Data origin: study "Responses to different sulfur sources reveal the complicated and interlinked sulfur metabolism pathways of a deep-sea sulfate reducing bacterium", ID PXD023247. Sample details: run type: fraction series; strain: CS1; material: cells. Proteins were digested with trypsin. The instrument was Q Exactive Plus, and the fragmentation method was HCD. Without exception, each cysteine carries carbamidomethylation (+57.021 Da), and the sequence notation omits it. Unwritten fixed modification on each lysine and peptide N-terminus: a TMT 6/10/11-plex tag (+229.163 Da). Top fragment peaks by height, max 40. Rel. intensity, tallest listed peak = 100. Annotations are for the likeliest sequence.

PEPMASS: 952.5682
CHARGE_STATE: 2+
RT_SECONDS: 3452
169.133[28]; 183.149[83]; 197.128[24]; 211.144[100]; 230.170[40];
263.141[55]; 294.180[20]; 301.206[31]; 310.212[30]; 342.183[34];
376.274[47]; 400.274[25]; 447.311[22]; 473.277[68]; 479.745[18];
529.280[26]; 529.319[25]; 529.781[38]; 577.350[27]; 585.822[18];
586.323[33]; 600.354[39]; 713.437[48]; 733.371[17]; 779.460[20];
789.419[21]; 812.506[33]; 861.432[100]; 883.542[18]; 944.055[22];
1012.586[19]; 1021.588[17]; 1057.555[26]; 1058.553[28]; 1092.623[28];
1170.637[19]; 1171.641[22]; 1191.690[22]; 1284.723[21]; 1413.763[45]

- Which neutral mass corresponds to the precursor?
  A neutral mass of 1903.122 Da follows from (m/z − 1.00728) × 2.

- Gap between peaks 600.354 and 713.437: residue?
  Peak-to-peak difference 113.083; matches leucine or isoleucine (L/I), residue mass 113.084.

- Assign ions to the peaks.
  * 376.274 = y1
* 447.311 = y2
* 779.460 = y5
* 1021.588 = y7
* 1092.623 = y8
* 1191.690 = y9
* 301.206 = b1
* 400.274 = b2
* 529.319 = b3
* 600.354 = b4
* 713.437 = b5
* 812.506 = b6
* 883.542 = b7
* 1012.586 = b8
* 577.350 = y3-NH3
* 944.055 = prec-NH3++
* 230.170 = cleaved tag

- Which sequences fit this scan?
  AVEAIVAELANFAK
Match probability: 0.99
Other possibilities: -

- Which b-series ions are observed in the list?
  b1, b2, b3, b4, b5, b6, b7 and b8.

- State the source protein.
  Chaperonin GroEL (groL, A0A6P1ZMB9), residues 122 to 135.

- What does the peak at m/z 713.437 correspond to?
  Peak at m/z 713.437, assigned b5: the first 5 residues (AVEAI), charge 1+.